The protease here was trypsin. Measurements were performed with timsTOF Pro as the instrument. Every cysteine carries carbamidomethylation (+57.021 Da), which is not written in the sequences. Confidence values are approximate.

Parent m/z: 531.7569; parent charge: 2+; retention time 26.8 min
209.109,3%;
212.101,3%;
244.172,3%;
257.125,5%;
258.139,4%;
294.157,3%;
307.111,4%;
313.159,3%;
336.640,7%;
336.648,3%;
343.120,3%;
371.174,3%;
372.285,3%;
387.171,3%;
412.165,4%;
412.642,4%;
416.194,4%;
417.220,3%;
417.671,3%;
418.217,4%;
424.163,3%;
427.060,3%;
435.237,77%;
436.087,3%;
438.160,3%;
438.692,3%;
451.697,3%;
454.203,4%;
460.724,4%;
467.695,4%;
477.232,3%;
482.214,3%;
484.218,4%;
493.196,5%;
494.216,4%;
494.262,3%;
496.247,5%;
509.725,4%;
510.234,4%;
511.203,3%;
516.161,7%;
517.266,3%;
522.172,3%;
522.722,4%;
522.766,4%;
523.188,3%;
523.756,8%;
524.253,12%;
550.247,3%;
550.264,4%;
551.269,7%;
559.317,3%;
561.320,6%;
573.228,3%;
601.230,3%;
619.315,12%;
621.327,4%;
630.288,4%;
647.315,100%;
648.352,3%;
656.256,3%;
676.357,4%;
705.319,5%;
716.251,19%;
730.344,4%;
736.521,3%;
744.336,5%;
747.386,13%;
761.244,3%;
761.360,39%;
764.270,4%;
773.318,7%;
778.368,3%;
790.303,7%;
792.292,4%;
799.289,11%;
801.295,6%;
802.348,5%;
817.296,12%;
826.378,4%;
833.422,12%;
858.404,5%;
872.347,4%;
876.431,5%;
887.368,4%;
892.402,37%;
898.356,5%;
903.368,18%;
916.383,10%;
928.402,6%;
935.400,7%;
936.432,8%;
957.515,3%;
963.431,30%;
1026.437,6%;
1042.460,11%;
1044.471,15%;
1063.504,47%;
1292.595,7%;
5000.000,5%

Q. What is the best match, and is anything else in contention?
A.
1. VAMNPDPYR (prob. 0.99)

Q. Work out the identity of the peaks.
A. 416.19 (b(4)) | 418.22 (y(3)-NH3) | 435.24 (y(3)) | 482.21 (y(8)²⁺) | 550.26 (y(4)) | 630.29 (y(5)-NH3) | 647.32 (y(5)) | 744.34 (y(6)-NH3) | 761.36 (y(6)) | 892.40 (y(7)) | 963.43 (y(8))

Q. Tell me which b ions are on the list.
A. b4.

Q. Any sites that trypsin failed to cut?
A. No site was missed.

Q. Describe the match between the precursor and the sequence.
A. The m/z calculates to 531.7555, so the error is +2.7 ppm.